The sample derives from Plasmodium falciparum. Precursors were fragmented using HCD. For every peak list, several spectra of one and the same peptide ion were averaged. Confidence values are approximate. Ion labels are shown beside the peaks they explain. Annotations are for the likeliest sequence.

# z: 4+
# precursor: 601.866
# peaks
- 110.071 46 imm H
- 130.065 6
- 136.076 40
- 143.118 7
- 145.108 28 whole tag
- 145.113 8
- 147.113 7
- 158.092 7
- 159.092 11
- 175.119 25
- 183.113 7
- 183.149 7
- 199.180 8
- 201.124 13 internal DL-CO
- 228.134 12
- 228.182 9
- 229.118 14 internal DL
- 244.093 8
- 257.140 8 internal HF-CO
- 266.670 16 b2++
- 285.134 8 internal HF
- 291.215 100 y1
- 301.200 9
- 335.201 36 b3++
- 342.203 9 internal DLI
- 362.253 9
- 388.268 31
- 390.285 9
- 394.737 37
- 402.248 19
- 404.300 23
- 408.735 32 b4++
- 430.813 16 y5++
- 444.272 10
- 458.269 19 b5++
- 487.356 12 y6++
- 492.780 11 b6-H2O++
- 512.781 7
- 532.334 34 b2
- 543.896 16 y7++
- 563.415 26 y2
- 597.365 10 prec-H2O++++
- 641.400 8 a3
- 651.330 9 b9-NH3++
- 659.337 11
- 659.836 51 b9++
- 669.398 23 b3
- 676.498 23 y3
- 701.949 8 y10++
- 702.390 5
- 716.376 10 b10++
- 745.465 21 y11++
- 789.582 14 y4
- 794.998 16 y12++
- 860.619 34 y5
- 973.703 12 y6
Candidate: [iTRAQ4plex]-K[iTRAQ4plex]DHFVSSNDLIALIK[iTRAQ4plex]K[iTRAQ4plex] (confidence 0.99)
Elemental formula: C99[13C]12H186N26[15N]4O28 | Monoisotopic mass: 2403.4337 Da | Protein's organism: Plasmodium falciparum | Residues the ladder does not order: K1-D2, S7-D9